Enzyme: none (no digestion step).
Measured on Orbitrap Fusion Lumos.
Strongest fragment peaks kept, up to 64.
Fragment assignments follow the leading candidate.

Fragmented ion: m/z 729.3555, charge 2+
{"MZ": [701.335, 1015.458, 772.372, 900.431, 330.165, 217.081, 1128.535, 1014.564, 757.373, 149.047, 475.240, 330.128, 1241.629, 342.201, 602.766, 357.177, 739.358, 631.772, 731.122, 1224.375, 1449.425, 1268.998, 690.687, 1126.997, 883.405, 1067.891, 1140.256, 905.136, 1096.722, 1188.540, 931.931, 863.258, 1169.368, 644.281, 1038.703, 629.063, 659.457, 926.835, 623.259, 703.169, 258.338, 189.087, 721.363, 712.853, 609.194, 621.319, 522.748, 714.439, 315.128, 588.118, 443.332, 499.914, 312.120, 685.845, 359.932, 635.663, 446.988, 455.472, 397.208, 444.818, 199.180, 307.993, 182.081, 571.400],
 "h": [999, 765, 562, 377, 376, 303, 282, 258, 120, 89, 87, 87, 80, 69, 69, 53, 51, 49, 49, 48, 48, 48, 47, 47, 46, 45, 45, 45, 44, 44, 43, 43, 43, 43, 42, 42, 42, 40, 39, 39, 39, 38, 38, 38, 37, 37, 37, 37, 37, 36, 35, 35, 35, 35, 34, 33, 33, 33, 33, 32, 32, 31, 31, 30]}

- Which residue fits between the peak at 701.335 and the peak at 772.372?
  Spacing 71.037 -> alanine (A), residue mass 71.037.

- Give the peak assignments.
  475.240 y4, 701.335 y6 +PE, 772.372 y7 +A, 900.431 y8 +Q, 1015.458 y9 +D, 1128.535 y10 +L, 1241.629 y11 +L, 621.319 y11(2+), 217.081 b2 +SE, 330.165 b3 +L, 757.373 b7, 883.405 y8-NH3, 739.358 b7-H2O, 189.087 a2, 315.128 internal DQA, 342.201 internal LLD, 357.177 internal LDQ

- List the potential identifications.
  SELLDQAPEGRGW
How sure: 0.99

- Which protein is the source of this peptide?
  Mucosa-associated lymphoid tissue lymphoma translocation protein 1 (MALT1, Q9UDY8), residues 42 to 54.

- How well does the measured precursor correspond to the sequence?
  Since the calculated m/z is 729.3546, the error works out to +1.2 ppm.